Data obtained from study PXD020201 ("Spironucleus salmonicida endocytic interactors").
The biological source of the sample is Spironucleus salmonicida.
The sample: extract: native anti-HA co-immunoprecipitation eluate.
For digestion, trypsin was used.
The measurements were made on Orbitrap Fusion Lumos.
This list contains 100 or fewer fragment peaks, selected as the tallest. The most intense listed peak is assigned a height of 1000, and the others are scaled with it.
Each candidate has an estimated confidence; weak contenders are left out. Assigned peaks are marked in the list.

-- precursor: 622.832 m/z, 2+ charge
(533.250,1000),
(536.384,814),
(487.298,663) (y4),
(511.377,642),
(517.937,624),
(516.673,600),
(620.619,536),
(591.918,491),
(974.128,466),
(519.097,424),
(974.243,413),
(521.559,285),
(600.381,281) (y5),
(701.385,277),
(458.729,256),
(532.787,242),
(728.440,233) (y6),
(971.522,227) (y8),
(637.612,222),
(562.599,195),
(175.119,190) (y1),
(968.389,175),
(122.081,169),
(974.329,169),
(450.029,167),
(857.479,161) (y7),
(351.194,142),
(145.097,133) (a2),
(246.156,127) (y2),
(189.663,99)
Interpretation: TATNEQILQAR
ID confidence: 99%
Mods: none
Molecular formula: C51H89N17O19
Monoisotopic mass: 1243.6521 Da
Explained intensity: 19%
Species: Spironucleus salmonicida
Neutral mass: 1243.649 Da
Residues the ladder does not order: T1-T3, L8-Q9